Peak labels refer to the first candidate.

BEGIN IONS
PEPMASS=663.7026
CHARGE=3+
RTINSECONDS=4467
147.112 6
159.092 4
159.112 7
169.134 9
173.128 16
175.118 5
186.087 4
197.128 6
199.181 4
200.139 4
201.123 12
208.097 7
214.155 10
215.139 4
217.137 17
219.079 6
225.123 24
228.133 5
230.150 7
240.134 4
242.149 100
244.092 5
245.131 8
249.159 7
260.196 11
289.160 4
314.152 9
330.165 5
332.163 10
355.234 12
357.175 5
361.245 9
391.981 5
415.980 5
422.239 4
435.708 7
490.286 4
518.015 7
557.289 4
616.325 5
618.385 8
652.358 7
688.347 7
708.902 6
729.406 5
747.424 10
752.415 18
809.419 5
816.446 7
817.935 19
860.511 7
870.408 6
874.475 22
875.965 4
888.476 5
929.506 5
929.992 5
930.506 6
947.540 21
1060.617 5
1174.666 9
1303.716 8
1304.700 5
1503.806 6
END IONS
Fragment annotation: 173.128 internal SL-CO; 200.139 internal NL-CO; 201.123 internal SL; 214.155 a2; 217.137 internal IM-CO; 219.079 internal MS; 225.123 b2-NH3; 228.133 internal NL; 230.150 internal TK; 242.149 b2; 244.092 internal EN; 245.131 internal IM; 260.196 y2; 314.152 internal IMS-H2O; 330.165 internal SLE; 332.163 internal IMS; 355.234 b3; 357.175 internal LEN; 361.245 y3; 490.286 y4; 618.385 y5; 652.358 y11++; 708.902 y12++; 729.406 y6-H2O; 747.424 y6; 752.415 y13++; 809.419 y14-NH3++; 817.935 y14++; 860.511 y7; 874.475 y15++; 929.506 b16++; 929.992 y16-NH3++; 930.506 y8-NH3; 947.540 y8; 1060.617 y9; 1174.666 y10; 1303.716 y11
Top candidate: LQIMSLENLSIEKETKL
Confidence in the match: very strong, 99%
Formula: C87H153N21O29S | Mass error: -0.2 ppm | Explained intensity: 75% | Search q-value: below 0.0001 | Protein: Asparagine synthetase domain-containing protein 1 (ASNSD1, Q9NWL6) | Species: Homo sapiens | Neutral mass: 1988.086 Da | Residues the ladder does not order: L1-Q2

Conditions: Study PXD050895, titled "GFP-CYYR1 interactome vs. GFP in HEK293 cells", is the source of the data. The sample originates from Homo sapiens. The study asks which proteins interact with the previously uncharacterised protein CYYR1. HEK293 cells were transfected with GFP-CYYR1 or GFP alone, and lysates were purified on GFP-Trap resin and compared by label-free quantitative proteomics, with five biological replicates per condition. Conditions of this sample: strain: HEK293; material: cell lysate; extract: GFP-Trap affinity pull-down. Proteins were cut into peptides with trypsin. Instrument and fragmentation method: Q Exactive HF-X, HCD.